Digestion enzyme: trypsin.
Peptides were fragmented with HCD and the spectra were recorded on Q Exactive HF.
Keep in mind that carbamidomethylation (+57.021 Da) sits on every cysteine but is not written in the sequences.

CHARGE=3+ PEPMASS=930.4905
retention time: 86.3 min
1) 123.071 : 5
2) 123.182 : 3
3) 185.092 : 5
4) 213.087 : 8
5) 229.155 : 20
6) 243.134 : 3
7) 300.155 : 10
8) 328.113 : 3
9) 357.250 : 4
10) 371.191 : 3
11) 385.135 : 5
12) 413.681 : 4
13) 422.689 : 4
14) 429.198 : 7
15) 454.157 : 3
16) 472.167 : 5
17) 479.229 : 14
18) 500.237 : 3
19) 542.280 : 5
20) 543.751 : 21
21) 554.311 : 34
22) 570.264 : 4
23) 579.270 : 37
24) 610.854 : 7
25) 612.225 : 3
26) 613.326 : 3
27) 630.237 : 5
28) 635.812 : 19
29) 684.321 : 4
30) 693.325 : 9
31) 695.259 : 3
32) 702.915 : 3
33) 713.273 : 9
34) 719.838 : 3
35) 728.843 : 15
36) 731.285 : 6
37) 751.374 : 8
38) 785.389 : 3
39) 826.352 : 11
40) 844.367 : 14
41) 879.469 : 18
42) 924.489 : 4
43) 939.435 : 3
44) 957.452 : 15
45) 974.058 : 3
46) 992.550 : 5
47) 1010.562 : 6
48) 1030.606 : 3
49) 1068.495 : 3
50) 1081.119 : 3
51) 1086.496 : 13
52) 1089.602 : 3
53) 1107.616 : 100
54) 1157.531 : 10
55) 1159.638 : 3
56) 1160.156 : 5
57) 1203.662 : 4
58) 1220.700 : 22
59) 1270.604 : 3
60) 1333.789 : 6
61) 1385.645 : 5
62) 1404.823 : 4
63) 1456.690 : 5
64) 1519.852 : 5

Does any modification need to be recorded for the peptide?
The answer is no.

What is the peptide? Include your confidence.
DGNANGTTLLEALDAILPPSRPTDKPL (prob. 0.99)

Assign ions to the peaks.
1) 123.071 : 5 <?>
2) 123.182 : 3 <?>
3) 185.092 : 5 <int(PS)>
4) 213.087 : 8 <?>
5) 229.155 : 20 <y2>
6) 243.134 : 3 <int(LE)>
7) 300.155 : 10 <int(ALD)>
8) 328.113 : 3 <?>
9) 357.250 : 4 <y3>
10) 371.191 : 3 <int(ALDA)>
11) 385.135 : 5 <?>
12) 413.681 : 4 <?>
13) 422.689 : 4 <?>
14) 429.198 : 7 <int(EALD)>
15) 454.157 : 3 <?>
16) 472.167 : 5 <?>
17) 479.229 : 14 <?>
18) 500.237 : 3 <?>
19) 542.280 : 5 <?>
20) 543.751 : 21 <?>
21) 554.311 : 34 <y10++>
22) 570.264 : 4 <?>
23) 579.270 : 37 <?>
24) 610.854 : 7 <y11++>
25) 612.225 : 3 <?>
26) 613.326 : 3 <?>
27) 630.237 : 5 <b7>
28) 635.812 : 19 <?>
29) 684.321 : 4 <?>
30) 693.325 : 9 <?>
31) 695.259 : 3 <?>
32) 702.915 : 3 <y13++>
33) 713.273 : 9 <b8-H2O>
34) 719.838 : 3 <?>
35) 728.843 : 15 <?>
36) 731.285 : 6 <b8>
37) 751.374 : 8 <?>
38) 785.389 : 3 <?>
39) 826.352 : 11 <?>
40) 844.367 : 14 <b9>
41) 879.469 : 18 <?>
42) 924.489 : 4 <parent-H2O+++>
43) 939.435 : 3 <b10-H2O>
44) 957.452 : 15 <b10>
45) 974.058 : 3 <?>
46) 992.550 : 5 <y9-H2O>
47) 1010.562 : 6 <y9>
48) 1030.606 : 3 <?>
49) 1068.495 : 3 <b11-H2O>
50) 1081.119 : 3 <?>
51) 1086.496 : 13 <b11>
52) 1089.602 : 3 <y10-H2O>
53) 1107.616 : 100 <y10>
54) 1157.531 : 10 <b12>
55) 1159.638 : 3 <y22++>
56) 1160.156 : 5 <?>
57) 1203.662 : 4 <y11-NH3>
58) 1220.700 : 22 <y11>
59) 1270.604 : 3 <b13>
60) 1333.789 : 6 <y12>
61) 1385.645 : 5 <b14>
62) 1404.823 : 4 <y13>
63) 1456.690 : 5 <b15>
64) 1519.852 : 5 <y14>

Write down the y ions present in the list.
y2, y3, y9, y10, y11, y12, y13, y14 and y22.

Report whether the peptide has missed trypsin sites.
None.